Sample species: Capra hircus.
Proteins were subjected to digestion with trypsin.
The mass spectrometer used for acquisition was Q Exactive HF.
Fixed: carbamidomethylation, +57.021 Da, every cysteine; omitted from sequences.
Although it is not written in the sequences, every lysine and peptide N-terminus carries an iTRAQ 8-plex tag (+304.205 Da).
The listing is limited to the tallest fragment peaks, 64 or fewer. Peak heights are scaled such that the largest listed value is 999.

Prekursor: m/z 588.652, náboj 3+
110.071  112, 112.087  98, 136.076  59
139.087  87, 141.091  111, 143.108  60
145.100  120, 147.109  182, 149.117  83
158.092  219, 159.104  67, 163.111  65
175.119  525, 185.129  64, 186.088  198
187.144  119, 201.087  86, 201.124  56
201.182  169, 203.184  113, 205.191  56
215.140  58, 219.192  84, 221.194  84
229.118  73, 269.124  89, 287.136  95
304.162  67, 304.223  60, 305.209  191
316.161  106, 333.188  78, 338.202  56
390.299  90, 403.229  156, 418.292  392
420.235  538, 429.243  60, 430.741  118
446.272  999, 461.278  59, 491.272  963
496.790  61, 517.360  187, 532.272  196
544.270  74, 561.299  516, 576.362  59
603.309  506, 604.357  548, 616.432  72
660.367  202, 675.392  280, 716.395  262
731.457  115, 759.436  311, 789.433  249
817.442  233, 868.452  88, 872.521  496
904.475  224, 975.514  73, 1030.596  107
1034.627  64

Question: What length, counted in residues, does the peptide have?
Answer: Residues: 14.

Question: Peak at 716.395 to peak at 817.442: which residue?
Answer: It works out to 101.047, which fits threonine (T) (residue mass 101.048).

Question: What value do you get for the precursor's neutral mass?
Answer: Neutral mass: 1762.934 Da; formula: (m/z − 1.00728) × 3.

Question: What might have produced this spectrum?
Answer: N[Deamidated]AIANASTLAEVER
Conf.: almost certain

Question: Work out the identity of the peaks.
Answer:
y1: 175.119
y2: 304.162
y3: 403.229
y4: 532.272
y5: 603.309
y6: 716.395
y7: 817.442
y8: 904.475
y9: 975.514
b1: 420.235
b2: 491.272
b3: 604.357
b4: 675.392
b5: 789.433
y1-NH3: 158.092
y2-NH3: 287.136
a3: 576.362
AI internal: 185.129
AN internal: 186.088
TL-CO internal: 187.144
AE internal: 201.087
EV-CO internal: 201.124
TL internal: 215.140
EV internal: 229.118
R-NH3 immonium: 112.087

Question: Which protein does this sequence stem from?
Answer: Small nuclear ribonucleoprotein polypeptide A' (SNRPA1, A0A452EV18), residues 206 to 219; number of other genes with the same peptide: 1.

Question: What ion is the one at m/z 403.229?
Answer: mz=403.229; ion=y3; description=the last 3 residues (VER), charge 1+